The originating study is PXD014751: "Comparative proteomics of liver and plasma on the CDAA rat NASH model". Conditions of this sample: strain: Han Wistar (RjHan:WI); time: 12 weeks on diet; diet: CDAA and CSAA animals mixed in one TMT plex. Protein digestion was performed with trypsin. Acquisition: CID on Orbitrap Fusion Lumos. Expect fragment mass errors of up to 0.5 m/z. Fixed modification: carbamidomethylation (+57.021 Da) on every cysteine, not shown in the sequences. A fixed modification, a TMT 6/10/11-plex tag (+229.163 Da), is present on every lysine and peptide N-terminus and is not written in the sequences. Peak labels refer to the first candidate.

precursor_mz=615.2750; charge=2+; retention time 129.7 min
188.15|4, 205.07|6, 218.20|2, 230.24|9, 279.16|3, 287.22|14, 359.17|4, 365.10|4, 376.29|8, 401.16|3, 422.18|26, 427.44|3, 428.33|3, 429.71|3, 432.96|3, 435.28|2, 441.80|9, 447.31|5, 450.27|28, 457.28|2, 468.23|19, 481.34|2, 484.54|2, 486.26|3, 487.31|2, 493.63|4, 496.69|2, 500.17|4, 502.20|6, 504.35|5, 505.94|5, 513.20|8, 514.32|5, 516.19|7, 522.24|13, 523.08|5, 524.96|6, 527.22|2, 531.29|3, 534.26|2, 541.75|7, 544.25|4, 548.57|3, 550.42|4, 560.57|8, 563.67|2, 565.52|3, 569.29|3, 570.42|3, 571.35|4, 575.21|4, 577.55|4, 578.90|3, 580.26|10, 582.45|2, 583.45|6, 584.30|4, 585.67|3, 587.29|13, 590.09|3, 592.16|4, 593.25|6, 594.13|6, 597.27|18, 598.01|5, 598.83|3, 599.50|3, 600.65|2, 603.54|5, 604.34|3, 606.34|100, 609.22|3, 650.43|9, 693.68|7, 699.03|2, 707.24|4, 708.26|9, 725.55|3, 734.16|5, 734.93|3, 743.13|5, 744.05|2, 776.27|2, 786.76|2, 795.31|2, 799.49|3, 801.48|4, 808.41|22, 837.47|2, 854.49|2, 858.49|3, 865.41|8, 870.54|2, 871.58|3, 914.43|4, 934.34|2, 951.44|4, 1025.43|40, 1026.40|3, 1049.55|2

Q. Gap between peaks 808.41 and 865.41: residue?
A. The residue matching the gap of 57.00 is glycine (G), residue mass 57.02.

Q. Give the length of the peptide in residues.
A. 8 amino acid residues.

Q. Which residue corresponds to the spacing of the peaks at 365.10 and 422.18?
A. A residue mass of 57.02, that of glycine (G), matches the observed gap of 57.08.

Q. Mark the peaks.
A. y1 at 205.07 | y2 at 365.10 | y3 at 422.18 | y5 at 580.26 | y6 at 708.26 | b2 at 522.24 | b3 at 650.43 | b5 at 808.41 | b6 at 865.41 | b7 at 1025.43 | b2-18 at 504.35 | precursor-18^2 at 606.34 | b2+i at 523.08 | b7+i at 1026.40

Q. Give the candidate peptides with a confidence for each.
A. YEQGTGCW (0.99)

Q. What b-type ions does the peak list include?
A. b2, b3, b5, b6 and b7.

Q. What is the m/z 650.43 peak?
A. The ion at m/z 650.43 is b3, corresponding to the first 3 residues (YEQ), charge 1+.

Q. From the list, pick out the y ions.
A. y1, y2, y3, y5 and y6.

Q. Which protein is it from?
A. Glucosidase 2 subunit beta (Prkcsh, F7EM53), residues 462 to 469.